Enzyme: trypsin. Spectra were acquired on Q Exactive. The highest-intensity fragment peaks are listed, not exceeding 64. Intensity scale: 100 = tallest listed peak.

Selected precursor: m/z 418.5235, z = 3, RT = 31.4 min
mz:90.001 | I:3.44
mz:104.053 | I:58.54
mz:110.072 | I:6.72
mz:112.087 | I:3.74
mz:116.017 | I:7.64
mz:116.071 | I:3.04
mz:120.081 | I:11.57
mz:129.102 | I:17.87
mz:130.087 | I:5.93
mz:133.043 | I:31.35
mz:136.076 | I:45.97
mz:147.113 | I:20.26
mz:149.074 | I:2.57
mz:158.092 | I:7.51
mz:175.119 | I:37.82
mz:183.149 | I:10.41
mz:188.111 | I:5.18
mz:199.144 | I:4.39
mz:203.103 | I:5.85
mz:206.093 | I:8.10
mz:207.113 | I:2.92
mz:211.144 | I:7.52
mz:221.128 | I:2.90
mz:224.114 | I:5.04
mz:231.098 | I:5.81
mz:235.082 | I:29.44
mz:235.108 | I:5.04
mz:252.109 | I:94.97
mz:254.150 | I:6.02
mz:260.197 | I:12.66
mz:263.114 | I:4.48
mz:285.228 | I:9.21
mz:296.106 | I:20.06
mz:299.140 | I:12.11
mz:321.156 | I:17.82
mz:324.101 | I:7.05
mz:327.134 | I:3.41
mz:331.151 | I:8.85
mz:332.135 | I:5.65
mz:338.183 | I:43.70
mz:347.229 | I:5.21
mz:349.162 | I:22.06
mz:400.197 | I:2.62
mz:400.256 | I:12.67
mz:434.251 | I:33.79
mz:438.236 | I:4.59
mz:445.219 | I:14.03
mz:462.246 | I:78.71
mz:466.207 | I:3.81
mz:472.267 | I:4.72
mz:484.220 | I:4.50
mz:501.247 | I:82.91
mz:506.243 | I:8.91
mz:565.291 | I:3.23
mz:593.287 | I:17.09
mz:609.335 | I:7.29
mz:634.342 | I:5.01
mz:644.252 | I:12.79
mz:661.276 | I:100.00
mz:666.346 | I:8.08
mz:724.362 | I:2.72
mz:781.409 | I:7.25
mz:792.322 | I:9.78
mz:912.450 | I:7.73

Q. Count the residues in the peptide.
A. 9 residues long.

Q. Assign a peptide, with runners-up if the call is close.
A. {"NHPIMC(cam)YYR": "99%"}

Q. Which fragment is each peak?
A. 661.276 -> y4; 252.109 -> b2; 501.247 -> y3; 462.246 -> b4; 104.053 -> Imm-M; 136.076 -> Imm-Y; 338.183 -> y2; 175.119 -> y1; 434.251 -> a4; 133.043 -> Imm-C(cam); 235.082 -> b2-NH3; 349.162 -> b3; 296.106 -> internal C(cam)Y-CO; 321.156 -> y2-NH3; 593.287 -> b5; 445.219 -> b4-NH3; 644.252 -> y4-NH3; 299.140 -> internal YY-CO; 183.149 -> internal PI-CO; 792.322 -> y5; 331.151 -> b3-H2O; 211.144 -> internal PI; 158.092 -> y1-NH3; 324.101 -> internal C(cam)Y; 110.072 -> Imm-H; 332.135 -> b3-NH3; 224.114 -> a2; 484.220 -> y3-NH3; 112.087 -> Imm-R-NH3; 327.134 -> internal YY; 565.291 -> a5
Probably mixed in: LTEMFKEETK, 3+, precursor 419.21. Ions: 147.113 -> y1; 506.243 -> y4; 634.342 -> y5; 781.409 -> y6; 912.450 -> y7